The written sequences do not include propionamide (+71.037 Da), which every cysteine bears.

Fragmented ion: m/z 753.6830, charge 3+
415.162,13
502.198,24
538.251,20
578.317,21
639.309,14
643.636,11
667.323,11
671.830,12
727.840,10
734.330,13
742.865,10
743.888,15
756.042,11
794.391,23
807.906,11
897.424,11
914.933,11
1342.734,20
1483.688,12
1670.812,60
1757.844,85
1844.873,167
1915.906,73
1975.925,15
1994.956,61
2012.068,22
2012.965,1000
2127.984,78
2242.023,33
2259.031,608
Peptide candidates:
- MDPASSGEGRPVSGHTDTTASAK: 90%
Modifications: none
Molecular formula: C90H147N29O37S
Monoisotopic mass: 2258.0233 Da
Mass error: +1.7 ppm
Bonds covered: 10 of 22
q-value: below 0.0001
Stretches of unproven order: G7-E8, G9-V12, S13-H15, T16-D17, T18-K23
Fragment annotation:
b4 415.162
b5 502.198
y11++ 538.251
y6 578.317
y20+++ 639.309
y15++ 742.865
y8 794.391
y17 1670.812
y18 1757.844
y19 1844.873
y20 1915.906
y21-H2O 1994.956
y21 2012.965
y22 2127.984
precursor 2259.031

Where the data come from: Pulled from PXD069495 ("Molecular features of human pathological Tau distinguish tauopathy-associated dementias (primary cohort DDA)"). Species: Homo sapiens. Sample details: material: cerebral cortex; clinical group: chronic traumatic encephalopathy; extract: sarkosyl-insoluble fraction. Cleavage enzyme: trypsin. Acquisition instrument: timsTOF Pro.